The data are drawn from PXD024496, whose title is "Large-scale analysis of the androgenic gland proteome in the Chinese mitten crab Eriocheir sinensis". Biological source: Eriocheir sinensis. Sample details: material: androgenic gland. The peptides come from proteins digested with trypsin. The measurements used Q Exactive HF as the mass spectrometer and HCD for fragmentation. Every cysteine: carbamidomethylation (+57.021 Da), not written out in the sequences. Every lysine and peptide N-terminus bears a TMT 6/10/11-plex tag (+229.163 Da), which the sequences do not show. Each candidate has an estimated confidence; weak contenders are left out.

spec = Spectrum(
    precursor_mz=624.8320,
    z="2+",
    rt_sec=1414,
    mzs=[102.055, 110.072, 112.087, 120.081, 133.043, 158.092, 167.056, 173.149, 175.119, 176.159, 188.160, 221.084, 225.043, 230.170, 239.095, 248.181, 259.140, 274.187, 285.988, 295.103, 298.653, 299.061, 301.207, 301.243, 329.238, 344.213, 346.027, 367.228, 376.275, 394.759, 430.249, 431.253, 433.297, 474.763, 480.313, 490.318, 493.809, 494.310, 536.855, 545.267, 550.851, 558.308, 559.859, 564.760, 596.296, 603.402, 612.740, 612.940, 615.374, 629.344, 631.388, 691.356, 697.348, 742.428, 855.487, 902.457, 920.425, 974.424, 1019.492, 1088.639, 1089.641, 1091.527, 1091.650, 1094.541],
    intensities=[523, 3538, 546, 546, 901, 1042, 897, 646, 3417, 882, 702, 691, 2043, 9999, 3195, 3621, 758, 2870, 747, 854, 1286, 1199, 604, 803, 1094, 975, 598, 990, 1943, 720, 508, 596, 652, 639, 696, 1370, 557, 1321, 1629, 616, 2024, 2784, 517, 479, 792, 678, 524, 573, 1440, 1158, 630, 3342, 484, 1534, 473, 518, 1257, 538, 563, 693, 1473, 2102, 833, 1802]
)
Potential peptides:
1) VNDALCATR (0.98)
Formula: C48[13C]4H90N15[15N]O17S
Calculated monoisotopic mass: 1247.6495 Da
Error: -0.1 ppm
Backbone bonds with an ion: 6 of 8
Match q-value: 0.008
Measured neutral mass: 1247.649 Da
Residues whose order the peaks leave open: N2-D3, A7-T8
Peak annotations: 175.12 -> y1+, 691.36 -> y6+, 920.43 -> y8+, 329.24 -> b1+, 558.31 -> b3+, 629.34 -> b4+, 742.43 -> b5+, 902.46 -> b6+, 158.09 -> y1-NH3+, 259.14 -> y2-NH3+, 301.24 -> a1+, 112.09 -> Imm-R-NH3, 133.04 -> Imm-C(cam), 230.17 -> whole tag